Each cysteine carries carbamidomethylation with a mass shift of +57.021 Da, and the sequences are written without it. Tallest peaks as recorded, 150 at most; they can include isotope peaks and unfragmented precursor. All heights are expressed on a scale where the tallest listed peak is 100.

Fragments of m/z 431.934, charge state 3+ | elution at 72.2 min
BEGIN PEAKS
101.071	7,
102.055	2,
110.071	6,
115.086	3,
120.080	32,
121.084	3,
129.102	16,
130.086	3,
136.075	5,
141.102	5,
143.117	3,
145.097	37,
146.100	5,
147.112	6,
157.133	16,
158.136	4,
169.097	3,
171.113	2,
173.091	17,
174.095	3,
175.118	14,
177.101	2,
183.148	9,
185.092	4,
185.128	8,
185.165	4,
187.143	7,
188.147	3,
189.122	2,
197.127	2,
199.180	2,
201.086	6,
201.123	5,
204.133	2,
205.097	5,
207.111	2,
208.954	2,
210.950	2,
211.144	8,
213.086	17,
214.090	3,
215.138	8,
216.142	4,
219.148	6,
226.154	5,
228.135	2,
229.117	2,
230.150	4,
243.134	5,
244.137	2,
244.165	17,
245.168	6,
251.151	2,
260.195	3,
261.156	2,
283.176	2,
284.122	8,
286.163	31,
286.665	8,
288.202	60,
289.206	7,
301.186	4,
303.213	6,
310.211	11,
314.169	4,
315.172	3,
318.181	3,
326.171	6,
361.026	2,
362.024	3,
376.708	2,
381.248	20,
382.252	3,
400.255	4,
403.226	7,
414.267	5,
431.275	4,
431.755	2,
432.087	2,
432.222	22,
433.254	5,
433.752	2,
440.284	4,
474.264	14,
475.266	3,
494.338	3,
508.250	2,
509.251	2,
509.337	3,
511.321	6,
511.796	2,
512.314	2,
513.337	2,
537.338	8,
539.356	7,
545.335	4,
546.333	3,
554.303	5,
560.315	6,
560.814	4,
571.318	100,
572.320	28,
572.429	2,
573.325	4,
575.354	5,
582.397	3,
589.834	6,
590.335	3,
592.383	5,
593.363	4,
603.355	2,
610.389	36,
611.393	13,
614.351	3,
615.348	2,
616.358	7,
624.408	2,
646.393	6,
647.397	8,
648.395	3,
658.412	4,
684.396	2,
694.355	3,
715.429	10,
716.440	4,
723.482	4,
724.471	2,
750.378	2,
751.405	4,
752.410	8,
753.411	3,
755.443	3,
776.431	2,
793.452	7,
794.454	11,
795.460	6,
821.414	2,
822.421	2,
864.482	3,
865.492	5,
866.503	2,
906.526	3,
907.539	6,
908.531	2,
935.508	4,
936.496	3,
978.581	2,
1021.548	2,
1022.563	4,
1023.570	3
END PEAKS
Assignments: 175.118 y(1), 230.150 b(2), 284.122 PAD internal, 286.163 y(5)^2+, 286.665 y(5)^2+ isotope, 288.202 y(2), 289.206 y(2) isotope, 310.211 PIV internal, 381.248 PIVA internal, 382.252 PIVA internal isotope, 403.226 y(3), 440.284 b(4), 474.264 y(4), 475.266 y(4) isotope, 539.356 b(5), 571.318 y(5), 572.320 y(5) isotope, 573.325 y(5) 2nd isotope, 582.397 a(6), 592.383 b(6)-18, 593.363 b(6)-17, 610.389 b(6), 611.393 b(6) isotope, 647.397 precursor^2+, 684.396 y(6), 723.482 b(7), 755.443 y(7)
Hits:
- TKPIVAIPADIR, probability 0.99
Calculated monoisotopic mass: 1292.7816 Da
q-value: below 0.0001
Order not fixed by the main ion series: T1-K2, P3-I4
Probable co-eluting peptide: IAEILHEAGLPK, charge 3, m/z 430.92; its peaks: 147.112 y(1), 185.128 b(2), 244.165 y(2), 314.169 b(3), 414.267 y(4), 614.351 y(6), 751.405 y(7)

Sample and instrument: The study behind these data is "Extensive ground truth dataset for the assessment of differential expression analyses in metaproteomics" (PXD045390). Digestion: trypsin. Run on Orbitrap Exploris 480, fragmented with HCD.